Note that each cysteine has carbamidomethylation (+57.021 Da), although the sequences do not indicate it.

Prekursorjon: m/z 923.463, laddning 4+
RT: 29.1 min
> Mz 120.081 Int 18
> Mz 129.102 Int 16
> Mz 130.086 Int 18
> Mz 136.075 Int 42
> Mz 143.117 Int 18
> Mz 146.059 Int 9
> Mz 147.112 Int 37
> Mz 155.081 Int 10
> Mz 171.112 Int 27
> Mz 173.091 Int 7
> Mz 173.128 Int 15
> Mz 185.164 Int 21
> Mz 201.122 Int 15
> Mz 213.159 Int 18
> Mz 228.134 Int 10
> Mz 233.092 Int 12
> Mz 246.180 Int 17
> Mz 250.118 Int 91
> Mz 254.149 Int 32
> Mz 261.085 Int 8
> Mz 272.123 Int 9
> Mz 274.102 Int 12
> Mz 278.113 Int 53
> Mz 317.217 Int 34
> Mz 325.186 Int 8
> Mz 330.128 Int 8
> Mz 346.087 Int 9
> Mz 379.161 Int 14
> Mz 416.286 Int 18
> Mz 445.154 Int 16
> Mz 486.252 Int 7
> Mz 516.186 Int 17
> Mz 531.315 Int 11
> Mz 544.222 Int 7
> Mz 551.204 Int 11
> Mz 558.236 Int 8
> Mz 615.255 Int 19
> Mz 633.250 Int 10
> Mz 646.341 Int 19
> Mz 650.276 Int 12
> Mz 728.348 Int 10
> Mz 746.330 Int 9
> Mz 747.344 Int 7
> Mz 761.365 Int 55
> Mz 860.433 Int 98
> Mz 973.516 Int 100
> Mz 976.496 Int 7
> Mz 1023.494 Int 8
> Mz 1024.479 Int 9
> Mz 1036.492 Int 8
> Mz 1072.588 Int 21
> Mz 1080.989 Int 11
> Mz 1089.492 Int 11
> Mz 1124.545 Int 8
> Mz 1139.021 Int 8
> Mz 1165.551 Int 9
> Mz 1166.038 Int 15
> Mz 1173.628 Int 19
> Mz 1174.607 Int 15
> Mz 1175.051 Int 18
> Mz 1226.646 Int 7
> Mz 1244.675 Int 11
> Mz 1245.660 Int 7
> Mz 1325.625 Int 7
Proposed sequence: NYTGDVLNFETATELLHDSGVAVATVLVDDDVAVK
Conf.: 99%
Bonds covered: 19 of 34 | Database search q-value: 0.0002 | Measured neutral mass: 3689.823 Da | Stretches of unproven order: N1-Y2, G4-D5, L7-F9, E10-G20, A22-V23
Identified fragments: 147.112 -> y1, 246.180 -> y2, 317.217 -> y3, 416.286 -> y4, 531.315 -> y5, 646.341 -> y6, 761.365 -> y7, 860.433 -> y8, 973.516 -> y9, 1072.588 -> y10, 1173.628 -> y11, 1244.675 -> y12, 278.113 -> b2, 379.161 -> b3, 551.204 -> b5, 650.276 -> b6, 1024.479 -> b9, 1089.492 -> b20++, 1139.021 -> b21++, 129.102 -> y1-H2O, 130.086 -> y1-NH3, 1226.646 -> y12-H2O, 1174.607 -> y23-H2O++, 261.085 -> b2-NH3, 633.250 -> b6-NH3, 746.330 -> b7-NH3, 1080.989 -> b20-NH3++, 1165.551 -> b22-H2O++, 1166.038 -> b22-NH3++, 250.118 -> a2, 143.117 -> VA-CO internal, 155.081 -> TA-H2O internal, 171.112 -> VA internal, 173.091 -> TA internal, 173.128 -> TV-CO internal, 185.164 -> VL-CO internal, 201.122 -> TV internal, 213.159 -> VL internal, 228.134 -> LN internal, 272.123 -> GDV internal, 274.102 -> TGD internal, 330.128 -> VDD internal, 346.087 -> DDD internal, 445.154 -> VDDD internal, 120.081 -> imm(F), 136.075 -> imm(Y)

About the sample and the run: Proteolytic enzyme: trypsin. The spectra come from Q Exactive HF, and fragmentation was by HCD.